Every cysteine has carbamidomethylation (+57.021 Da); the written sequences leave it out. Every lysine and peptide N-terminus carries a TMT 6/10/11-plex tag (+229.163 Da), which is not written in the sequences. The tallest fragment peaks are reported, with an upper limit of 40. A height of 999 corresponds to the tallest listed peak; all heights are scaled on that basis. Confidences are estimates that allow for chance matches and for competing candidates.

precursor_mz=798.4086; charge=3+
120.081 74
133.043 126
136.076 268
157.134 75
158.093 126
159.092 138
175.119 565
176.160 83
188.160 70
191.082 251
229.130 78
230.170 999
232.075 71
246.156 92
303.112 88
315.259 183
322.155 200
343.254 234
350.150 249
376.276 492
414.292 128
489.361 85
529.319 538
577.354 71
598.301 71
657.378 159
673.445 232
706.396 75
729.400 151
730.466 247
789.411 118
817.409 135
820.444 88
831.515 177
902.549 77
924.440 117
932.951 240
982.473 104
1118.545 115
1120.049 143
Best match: IADQCPSSLAIQENANALAR and a sodium ion in place of a proton (+21.982 Da), position not fixed by the fragments, 40%
Interpreted peaks: Imm-C(cam) at 133.043, y1-NH3 at 158.093, y1 at 175.119, y2-NH3 at 229.130, whole tag at 230.170, y2 at 246.156, a1 at 315.259, b1 at 343.254, b2 at 414.292, b3 at 529.319, b4 at 657.378, y7 at 729.400, a5 at 789.411, b5 at 817.409, y17-NH3++ at 924.440, y17++ at 932.951

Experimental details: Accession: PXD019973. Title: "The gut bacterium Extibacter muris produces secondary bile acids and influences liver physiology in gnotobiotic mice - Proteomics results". Taxonomy: Mus musculus. Sample details: material: liver. Proteins were digested with trypsin. Tandem mass spectra were obtained on Q Exactive HF.